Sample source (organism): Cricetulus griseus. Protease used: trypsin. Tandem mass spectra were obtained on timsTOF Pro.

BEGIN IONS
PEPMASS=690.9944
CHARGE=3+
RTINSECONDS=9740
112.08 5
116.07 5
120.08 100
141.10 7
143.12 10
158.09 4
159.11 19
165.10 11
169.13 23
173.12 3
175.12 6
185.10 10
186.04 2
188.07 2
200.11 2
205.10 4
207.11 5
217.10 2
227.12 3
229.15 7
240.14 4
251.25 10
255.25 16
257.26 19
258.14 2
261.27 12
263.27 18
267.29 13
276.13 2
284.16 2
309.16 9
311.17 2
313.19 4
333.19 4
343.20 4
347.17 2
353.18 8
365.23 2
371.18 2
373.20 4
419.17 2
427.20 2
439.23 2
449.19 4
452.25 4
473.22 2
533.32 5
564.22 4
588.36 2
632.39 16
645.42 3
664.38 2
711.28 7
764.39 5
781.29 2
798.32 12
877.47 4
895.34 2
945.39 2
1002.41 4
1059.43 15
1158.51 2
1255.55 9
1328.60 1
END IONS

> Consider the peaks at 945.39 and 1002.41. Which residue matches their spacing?
Measured gap 57.02 versus residue mass 57.02: a match to glycine (G).

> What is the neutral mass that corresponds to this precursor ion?
That works out to 2069.961 Da: (m/z − 1.00728) × 3.

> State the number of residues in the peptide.
Residues: 19.

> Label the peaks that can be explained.
mz,ion
120.08,immonium F
158.09,y1-NH3
175.12,y1
284.16,b3
311.17,int. PVGG
347.17,int. FQA
353.18,b4-H2O
449.19,y3
452.25,b5-H2O
564.22,y4
711.28,y5
781.29,y6-NH3
798.32,y6
945.39,y7
1002.41,y8
1059.43,y9
1255.55,y11

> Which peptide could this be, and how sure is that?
{"[Acetyl]-AAVSVFQAPVGGFSFDNC[Carbamidomethyl]R": "confident"}